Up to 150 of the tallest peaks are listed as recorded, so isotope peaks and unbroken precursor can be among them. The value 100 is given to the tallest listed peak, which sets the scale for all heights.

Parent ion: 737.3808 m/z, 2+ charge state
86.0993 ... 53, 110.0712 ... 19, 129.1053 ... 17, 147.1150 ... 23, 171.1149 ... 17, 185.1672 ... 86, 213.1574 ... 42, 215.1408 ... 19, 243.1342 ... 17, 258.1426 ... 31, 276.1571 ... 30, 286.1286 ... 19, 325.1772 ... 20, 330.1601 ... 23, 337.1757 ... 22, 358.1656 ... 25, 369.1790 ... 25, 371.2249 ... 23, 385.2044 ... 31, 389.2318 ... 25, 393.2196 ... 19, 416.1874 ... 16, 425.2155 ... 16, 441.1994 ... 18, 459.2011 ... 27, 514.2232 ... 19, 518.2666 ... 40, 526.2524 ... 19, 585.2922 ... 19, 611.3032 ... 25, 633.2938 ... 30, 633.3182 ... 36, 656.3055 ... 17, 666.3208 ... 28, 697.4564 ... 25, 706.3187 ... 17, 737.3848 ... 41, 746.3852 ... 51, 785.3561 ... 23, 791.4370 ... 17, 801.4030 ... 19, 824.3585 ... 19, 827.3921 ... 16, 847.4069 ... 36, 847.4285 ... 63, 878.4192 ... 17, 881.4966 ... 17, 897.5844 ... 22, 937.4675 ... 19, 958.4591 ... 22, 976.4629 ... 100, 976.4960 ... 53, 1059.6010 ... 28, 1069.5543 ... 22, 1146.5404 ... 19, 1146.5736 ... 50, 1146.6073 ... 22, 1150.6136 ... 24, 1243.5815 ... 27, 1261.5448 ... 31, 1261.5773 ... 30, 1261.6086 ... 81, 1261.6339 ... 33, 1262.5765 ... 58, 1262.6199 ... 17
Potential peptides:
#1 VIDGLETLDELEK (99%)
Modified residues: none
Formula: C64H108N14O25
Calculated monoisotopic mass: 1472.7610 Da
Explained intensity: 43%
Cleavages seen: 10 of 12
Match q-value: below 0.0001
Protein match: Peptidyl-prolyl cis-trans isomerase-like 3 (PPIL3, Q9H2H8)
Residues: 121-133
Observed mass: 1472.747 Da
Labelled peaks: 86.10 = L/I immonium; 147.12 = y1; 185.17 = a2; 213.16 = b2; 258.14 = y2-18; 276.16 = y2; 330.16 = int(TLD); 371.22 = y3-18; 385.20 = b4; 389.23 = y3; 459.20 = int(ETLD); 633.32 = y5; 737.38 = parent^2; 746.39 = y6; 847.43 = y7; 958.46 = y8-18; 976.50 = y8; 1146.57 = y10; 1243.58 = y11-18; 1261.61 = y11; 1262.62 = y11 isotope

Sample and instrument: The sample material stems from Homo sapiens. The sample: strain: 201B7 induced pluripotent stem cell line (passage 32); material: cell lysate tryptic digest. Protease: trypsin. Instrument used: TripleTOF 5600.